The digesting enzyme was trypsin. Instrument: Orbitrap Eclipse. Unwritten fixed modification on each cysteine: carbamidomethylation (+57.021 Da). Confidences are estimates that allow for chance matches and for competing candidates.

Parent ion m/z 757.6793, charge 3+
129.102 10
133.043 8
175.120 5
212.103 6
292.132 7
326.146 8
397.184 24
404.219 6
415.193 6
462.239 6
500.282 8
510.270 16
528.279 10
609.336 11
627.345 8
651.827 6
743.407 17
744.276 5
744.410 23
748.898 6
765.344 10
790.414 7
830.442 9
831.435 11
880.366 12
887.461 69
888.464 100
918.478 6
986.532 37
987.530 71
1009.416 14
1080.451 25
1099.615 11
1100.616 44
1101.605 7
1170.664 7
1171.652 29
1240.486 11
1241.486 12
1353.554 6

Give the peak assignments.
- y3 +WEK, 462.239
- y6 +STD, 765.344
- y7 +D, 880.366
- y8 +E, 1009.416
- y9 +A, 1080.451
- y10 +C, 1240.486
- y11 +L, 1353.554
- b5, 627.345
- b6 +Y, 790.414
- b7 +Q, 918.478
- y1-H2O, 129.102
- b5-H2O, 609.336
- imm C(cam), 133.043
- y10 M+1, 1241.486

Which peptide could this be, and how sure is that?
LKEQQYQLCAEDSTDWEK
P(correct): 99%

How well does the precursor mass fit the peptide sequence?
Theoretical m/z 757.6793; mass error 0.0 ppm.

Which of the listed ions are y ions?
y3, y6, y7, y8, y9, y10 and y11.